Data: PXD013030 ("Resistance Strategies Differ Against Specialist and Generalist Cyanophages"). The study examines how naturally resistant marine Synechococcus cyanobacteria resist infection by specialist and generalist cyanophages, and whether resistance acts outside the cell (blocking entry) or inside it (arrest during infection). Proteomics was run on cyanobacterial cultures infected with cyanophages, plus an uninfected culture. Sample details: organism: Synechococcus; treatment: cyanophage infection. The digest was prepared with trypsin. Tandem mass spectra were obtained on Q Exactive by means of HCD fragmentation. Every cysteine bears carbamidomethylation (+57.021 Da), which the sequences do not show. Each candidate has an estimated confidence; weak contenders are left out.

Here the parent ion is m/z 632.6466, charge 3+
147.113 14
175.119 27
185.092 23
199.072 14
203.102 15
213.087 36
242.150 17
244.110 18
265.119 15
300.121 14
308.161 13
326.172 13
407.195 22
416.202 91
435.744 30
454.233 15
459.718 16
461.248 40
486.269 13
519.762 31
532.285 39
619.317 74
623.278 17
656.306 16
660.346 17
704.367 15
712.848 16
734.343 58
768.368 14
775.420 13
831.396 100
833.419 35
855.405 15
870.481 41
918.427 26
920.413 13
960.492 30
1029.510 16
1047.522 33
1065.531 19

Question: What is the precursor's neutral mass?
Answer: First m/z − 1.00728, then × 3: 1894.918 Da.

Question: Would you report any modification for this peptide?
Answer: None.

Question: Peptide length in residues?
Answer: 18 amino acid residues.

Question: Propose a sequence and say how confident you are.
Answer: ETLQLHAGQSPDSATNAR (confident)

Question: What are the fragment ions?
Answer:
m/z 175.119: y1
m/z 461.248: y4
m/z 532.285: y5
m/z 619.317: y6
m/z 734.343: y7
m/z 831.396: y8
m/z 416.202: y8++
m/z 918.427: y9
m/z 459.718: y9++
m/z 656.306: y13++
m/z 712.848: y14++
m/z 833.419: y16++
m/z 1065.531: b10
m/z 407.195: y8-H2O++
m/z 768.368: y15-NH3++
m/z 213.087: b2-H2O
m/z 326.172: b3-H2O
m/z 454.233: b4-H2O
m/z 704.367: b6-H2O
m/z 960.492: b9-H2O
m/z 1047.522: b10-H2O
m/z 203.102: a2
m/z 185.092: int SP
m/z 242.150: int LQ
m/z 300.121: int SPD

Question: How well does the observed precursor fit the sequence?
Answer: A theoretical m/z of 632.6450 puts the error at +2.5 ppm.

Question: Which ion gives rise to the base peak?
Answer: Identity of m/z 831.396: y8 - the last 8 residues (PDSATNAR), charge 1+.